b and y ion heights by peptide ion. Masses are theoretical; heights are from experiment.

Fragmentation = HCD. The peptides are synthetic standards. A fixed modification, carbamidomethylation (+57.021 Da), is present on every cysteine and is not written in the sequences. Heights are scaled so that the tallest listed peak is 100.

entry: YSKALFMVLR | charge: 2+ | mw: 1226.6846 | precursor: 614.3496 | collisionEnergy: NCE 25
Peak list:
175.1190 : 9 (y1)
251.1026 : 11 (b2)
288.2030 : 7 (y2)
379.1976 : 19 (b3)
387.2714 : 7 (y3)
450.2347 : 31 (b4)
489.3019 : 100 (y8++)
518.3119 : 21 (y4)
532.8179 : 45 (y9++)
563.3188 : 25 (b5)
665.3803 : 62 (y5)
710.3872 : 9 (b6)
778.4644 : 67 (y6)
841.4277 : 4 (b7)
849.5015 : 97 (y7)
940.4961 : 4 (b8)
977.5965 : 17 (y8)
1053.5802 : 4 (b9)
1064.6285 : 5 (y9)

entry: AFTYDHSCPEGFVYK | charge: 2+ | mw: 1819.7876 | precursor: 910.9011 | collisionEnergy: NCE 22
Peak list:
147.1128 : 17 (y1)
310.1761 : 76 (y2)
320.1605 : 13 (b3)
409.2445 : 17 (y3)
556.3130 : 9 (y4)
598.2507 : 13 (b5)
612.2793 : 36 (y10++)
613.3344 : 14 (y5)
669.7928 : 10 (y11++)
706.7824 : 30 (b12++)
735.3097 : 31 (b6)
751.3245 : 29 (y12++)
756.3167 : 26 (b13++)
801.8483 : 100 (y13++)
822.3417 : 33 (b7)
839.4298 : 59 (y7)
982.3723 : 36 (b8)
999.4604 : 32 (y8)
1086.4924 : 46 (y9)
1208.4677 : 37 (b10)
1223.5514 : 54 (y10)
1338.5784 : 33 (y11)
1412.5576 : 42 (b12)
1501.6416 : 9 (y12)
1511.6260 : 84 (b13)
1674.6893 : 16 (b14)

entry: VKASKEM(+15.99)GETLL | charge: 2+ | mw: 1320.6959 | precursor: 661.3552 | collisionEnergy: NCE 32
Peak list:
132.1019 : 15 (y1)
228.1707 : 70 (b2)
245.1860 : 51 (y2)
299.2078 : 18 (b3)
346.2336 : 7 (y3)
386.2398 : 7 (b4)
488.7420 : 23 (b9++)
539.2659 : 76 (b10++)
595.8079 : 49 (b11++)
611.8210 : 27 (y11++)
643.3774 : 11 (b6)
679.3331 : 4 (y6)
790.4128 : 13 (b7)
808.3757 : 3 (y7)
847.4342 : 6 (b8)
936.4706 : 8 (y8)
976.4768 : 43 (b9)
1023.5027 : 26 (y9)
1077.5245 : 58 (b10)
1094.5398 : 100 (y10)
1190.6085 : 11 (b11)
1222.6348 : 4 (y11)

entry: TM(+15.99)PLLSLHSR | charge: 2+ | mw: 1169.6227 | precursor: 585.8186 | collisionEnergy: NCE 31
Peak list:
175.1190 : 2 (y1)
249.0903 : 27 (b2)
262.1510 : 2 (y2)
356.7086 : 2 (y6++)
399.2099 : 3 (y3)
413.2507 : 2 (y7++)
459.2272 : 2 (b4)
461.7771 : 23 (y8++)
512.2939 : 3 (y4)
535.2948 : 2 (y9++)
599.3260 : 16 (y5)
712.4100 : 21 (y6)
825.4941 : 6 (y7)
922.5469 : 100 (y8)

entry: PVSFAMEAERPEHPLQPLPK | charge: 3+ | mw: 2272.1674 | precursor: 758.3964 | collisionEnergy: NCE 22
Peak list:
147.1128 : 4 (y1)
197.1284 : 28 (b2)
244.1656 : 20 (y2)
284.1605 : 9 (b3)
431.2289 : 6 (b4)
454.3024 : 4 (y4)
465.2820 : 4 (y8++)
502.2660 : 7 (b5)
559.7686 : 7 (b10++)
633.3065 : 3 (b6)
656.3802 : 9 (y11++)
672.8163 : 6 (b12++)
741.3457 : 14 (b13++)
756.4201 : 12 (y13++)
762.3491 : 4 (b7)
792.4978 : 8 (y7)
820.9414 : 14 (y14++)
886.4616 : 24 (y15++)
921.9802 : 19 (y16++)
1015.5118 : 26 (b18++)
1039.0304 : 100 (y18++)
1088.5646 : 10 (y19++)
1118.5299 : 3 (b10)

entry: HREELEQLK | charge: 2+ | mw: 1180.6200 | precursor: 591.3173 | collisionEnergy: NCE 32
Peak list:
147.1128 : 32 (y1)
260.1969 : 25 (y2)
276.6299 : 2 (b4++)
294.1673 : 7 (b2)
333.1719 : 5 (b5++)
388.2554 : 7 (y3)
397.6932 : 16 (b6++)
423.2099 : 2 (b3)
461.7225 : 100 (b7++)
517.2980 : 4 (y4)
518.2645 : 17 (b8++)
522.7878 : 3 (y8++)
552.2525 : 10 (b4)
630.3821 : 4 (y5)
665.3365 : 10 (b5)
759.4247 : 2 (y6)
794.3792 : 48 (b6)
888.4673 : 6 (y7)
922.4377 : 59 (b7)
1035.5217 : 27 (b8)

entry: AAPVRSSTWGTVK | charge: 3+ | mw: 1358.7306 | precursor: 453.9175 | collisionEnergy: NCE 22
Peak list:
143.0815 : 11 (b2)
404.2504 : 1 (y4)
560.8091 : 4 (y10++)
590.3297 : 1 (y5)
609.3355 : 100 (y11++)
644.8541 : 2 (y12++)

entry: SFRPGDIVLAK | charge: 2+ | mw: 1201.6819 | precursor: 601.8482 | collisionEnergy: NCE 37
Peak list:
147.1128 : 44 (y1)
218.1499 : 48 (y2)
235.1077 : 3 (b2)
330.6586 : 3 (b6++)
331.2340 : 17 (y3)
387.2007 : 6 (b7++)
391.2088 : 15 (b3)
430.3024 : 3 (y4)
436.7349 : 5 (b8++)
493.2769 : 1 (b9++)
543.3865 : 3 (y5)
660.3100 : 100 (b6)
773.3940 : 82 (b7)
812.4876 : 5 (y8)
872.4625 : 81 (b8)
985.5466 : 28 (b9)
1056.5836 : 10 (b10)

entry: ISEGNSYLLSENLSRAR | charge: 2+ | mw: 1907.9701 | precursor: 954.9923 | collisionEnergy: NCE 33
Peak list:
175.1190 : 76 (y1)
201.1234 : 13 (b2)
246.1561 : 13 (y2)
489.2892 : 6 (y4)
523.2911 : 6 (y9++)
579.8331 : 13 (y10++)
661.3647 : 16 (y11++)
704.8808 : 21 (y12++)
716.4162 : 21 (y6)
751.3257 : 11 (b7)
761.9023 : 11 (y13++)
790.4130 : 100 (y14++)
845.4588 : 10 (y7)
854.9343 : 31 (y15++)
864.4098 : 11 (b8)
898.4503 : 60 (y16++)
932.4908 : 26 (y8)
1045.5748 : 23 (y9)
1064.5259 : 50 (b10)
1158.6589 : 16 (y10)
1321.7223 : 8 (y11)
1408.7543 : 8 (y12)
1663.8286 : 6 (b15)
1734.8657 : 11 (b16)

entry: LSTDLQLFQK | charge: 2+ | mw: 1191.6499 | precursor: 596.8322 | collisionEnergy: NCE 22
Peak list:
147.1128 : 32 (y1)
201.1234 : 78 (b2)
275.1714 : 22 (y2)
302.1711 : 2 (b3)
388.7369 : 2 (y6++)
417.1980 : 24 (b4)
422.2398 : 44 (y3)
496.7742 : 68 (y8++)
530.2820 : 16 (b5)
535.3239 : 40 (y4)
540.2902 : 22 (y9++)
658.3406 : 18 (b6)
663.3824 : 50 (y5)
771.4247 : 14 (b7)
776.4665 : 32 (y6)
891.4935 : 40 (y7)
918.4931 : 8 (b8)
992.5411 : 100 (y8)
1046.5516 : 14 (b9)
1079.5731 : 46 (y9)

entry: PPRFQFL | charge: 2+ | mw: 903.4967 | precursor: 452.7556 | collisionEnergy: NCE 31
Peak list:
132.1019 : 9 (y1)
279.1703 : 7 (y2)
313.6741 : 17 (b5++)
351.2139 : 2 (b3)
387.2083 : 3 (b6++)
498.2823 : 2 (b4)
626.3409 : 20 (b5)
710.3984 : 4 (y5)
773.4093 : 7 (b6)
807.4512 : 100 (y6)